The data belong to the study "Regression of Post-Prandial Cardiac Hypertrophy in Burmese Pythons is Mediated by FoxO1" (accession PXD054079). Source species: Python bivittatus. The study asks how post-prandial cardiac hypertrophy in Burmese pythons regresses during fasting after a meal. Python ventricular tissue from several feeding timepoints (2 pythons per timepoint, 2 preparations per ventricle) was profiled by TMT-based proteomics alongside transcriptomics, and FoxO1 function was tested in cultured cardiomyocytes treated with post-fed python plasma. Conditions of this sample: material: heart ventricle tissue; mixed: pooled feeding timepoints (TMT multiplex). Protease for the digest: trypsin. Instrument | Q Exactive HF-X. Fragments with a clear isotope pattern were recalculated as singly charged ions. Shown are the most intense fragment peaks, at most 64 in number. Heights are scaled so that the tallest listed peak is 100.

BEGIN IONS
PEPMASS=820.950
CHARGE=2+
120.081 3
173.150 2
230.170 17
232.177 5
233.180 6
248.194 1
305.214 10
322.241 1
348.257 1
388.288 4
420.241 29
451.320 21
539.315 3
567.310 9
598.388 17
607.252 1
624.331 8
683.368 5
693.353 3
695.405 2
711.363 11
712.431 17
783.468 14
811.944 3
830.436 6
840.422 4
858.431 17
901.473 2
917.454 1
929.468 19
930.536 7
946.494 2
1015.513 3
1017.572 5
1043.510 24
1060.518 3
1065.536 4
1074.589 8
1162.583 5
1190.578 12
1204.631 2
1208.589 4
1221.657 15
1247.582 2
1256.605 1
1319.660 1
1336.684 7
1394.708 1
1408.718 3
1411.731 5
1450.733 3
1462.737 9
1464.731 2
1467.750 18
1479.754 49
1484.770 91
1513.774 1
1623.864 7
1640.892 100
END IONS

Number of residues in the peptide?
Length: 9 residues.

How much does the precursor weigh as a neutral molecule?
Mass (neutral) 1639.885 Da, computed as (m/z − 1.00728) × 2.

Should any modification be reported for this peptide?
Yes. Reportable: a TMTpro tag on the N-terminus and a TMTpro tag on K9.

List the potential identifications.
(tmtpro)-DFGSFANFK(tmtpro)
Confidence in the match: 99%
Lower-ranked matches: none in contention

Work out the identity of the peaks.
1640.892: p; 420.241: b1; 1043.510: b7; 451.320: y1; 929.468: b6; 712.431: y3; 858.431: b5; 598.388: y2; 1221.657: y8; 783.468: y4; 1190.578: b8; 711.363: b4; 305.214: tag ion; 567.310: b2; 624.331: b3; 1074.589: y7; 930.536: y5; 830.436: a5; 683.368: a4; 1162.583: a8; 1017.572: y6; 840.422: b5-H2O; 1015.513: a7; 539.315: a2; 811.944: p-H2O++; 693.353: b4-H2O; 120.081: immonium F; 901.473: a6; 695.405: y3-NH3; 1204.631: y8-NH3

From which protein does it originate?
Superoxide dismutase (SOD2, A0A9F5N3J9), residues 128 to 136.

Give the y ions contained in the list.
y1, y2, y3, y4, y5, y6, y7 and y8.

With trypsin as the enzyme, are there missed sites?
None were missed.